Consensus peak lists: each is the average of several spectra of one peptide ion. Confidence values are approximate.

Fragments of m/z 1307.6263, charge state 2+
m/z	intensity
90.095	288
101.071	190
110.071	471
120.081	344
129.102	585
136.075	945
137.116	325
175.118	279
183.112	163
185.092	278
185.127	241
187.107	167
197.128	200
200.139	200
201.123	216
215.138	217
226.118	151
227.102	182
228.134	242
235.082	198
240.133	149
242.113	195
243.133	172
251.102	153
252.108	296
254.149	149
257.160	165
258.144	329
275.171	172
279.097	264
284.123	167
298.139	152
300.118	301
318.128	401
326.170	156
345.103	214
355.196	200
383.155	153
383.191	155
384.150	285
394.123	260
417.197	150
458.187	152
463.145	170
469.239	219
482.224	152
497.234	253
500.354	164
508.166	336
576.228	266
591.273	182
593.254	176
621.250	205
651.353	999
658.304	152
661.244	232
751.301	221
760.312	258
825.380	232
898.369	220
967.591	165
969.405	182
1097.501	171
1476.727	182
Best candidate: YDDNIGVIILTGAGDKAFC[+57.0215]SGGDQK, good, 90%
Modified residues: carbamidomethylation on C19
Chemical formula: C112H176N30O40S
Matched intensity: 38%
Bonds covered: 10 of 24
Labelled peaks:
- 275.171: y2
- 591.273: y6
- 751.301: y7
- 898.369: y8
- 969.405: y9
- 1097.501: y10
- 279.097: b2
- 394.123: b3
- 508.166: b4
- 621.250: b5
- 129.102: y1-H2O
- 257.160: y2-H2O
- 258.144: y2-NH3
- 661.244: b6-NH3
- 760.312: b7-NH3
- 251.102: a2
- 593.254: a5
- 345.103: int. DDN
- 458.187: int. DDNI
- 101.071: imm Q
- 120.081: imm F
- 136.075: imm Y

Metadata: Species sampled: Escherichia coli. The peptide ions were fragmented by HCD.